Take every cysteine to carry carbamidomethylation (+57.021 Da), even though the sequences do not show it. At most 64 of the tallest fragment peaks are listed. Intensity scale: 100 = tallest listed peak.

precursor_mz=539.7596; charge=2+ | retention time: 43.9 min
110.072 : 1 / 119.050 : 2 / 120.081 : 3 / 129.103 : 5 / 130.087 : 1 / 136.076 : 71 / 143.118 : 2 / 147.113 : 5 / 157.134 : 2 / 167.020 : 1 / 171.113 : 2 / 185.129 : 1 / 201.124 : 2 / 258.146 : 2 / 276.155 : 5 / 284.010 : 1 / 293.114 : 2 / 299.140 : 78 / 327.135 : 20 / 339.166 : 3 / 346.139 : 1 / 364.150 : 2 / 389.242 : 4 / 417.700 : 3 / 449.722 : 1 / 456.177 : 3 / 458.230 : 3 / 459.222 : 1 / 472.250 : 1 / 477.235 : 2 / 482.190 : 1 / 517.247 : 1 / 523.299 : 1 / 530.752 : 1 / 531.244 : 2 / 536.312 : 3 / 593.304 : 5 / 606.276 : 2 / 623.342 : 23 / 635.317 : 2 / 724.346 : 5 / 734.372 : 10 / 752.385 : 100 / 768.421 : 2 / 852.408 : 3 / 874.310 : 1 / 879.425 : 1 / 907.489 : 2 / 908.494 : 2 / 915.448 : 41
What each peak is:
120.081: immonium F
129.103: y1-H2O
130.087: y1-NH3
136.076: immonium Y
147.113: y1
258.146: y2-H2O
276.155: y2
293.114: int. YE
299.140: a2
327.135: b2
346.139: int. ESF-H2O
364.150: int. ESF
389.242: y3
456.177: b3
458.230: y7^2
477.235: int. ESFL
530.752: precursor-H2O^2
531.244: precursor-NH3^2
536.312: y4
623.342: y5
734.372: y6-H2O
752.385: y6
915.448: y7
Shortlist: {"YYESFLEK": "confident, 99%"}
Modifications: none
Formula: C52H71N9O16
Calculated mass: 1077.5019 Da
Mass error: +2.6 ppm
Bond coverage: 7 of 7
Protein: Signal-transducing adaptor protein 2 (STAP2, Q9UGK3)
Protein's organism: Homo sapiens
Observed mass: 1077.505 Da
Stretches of unproven order: none

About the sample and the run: The sample was obtained from Homo sapiens. The fragmentation method was HCD.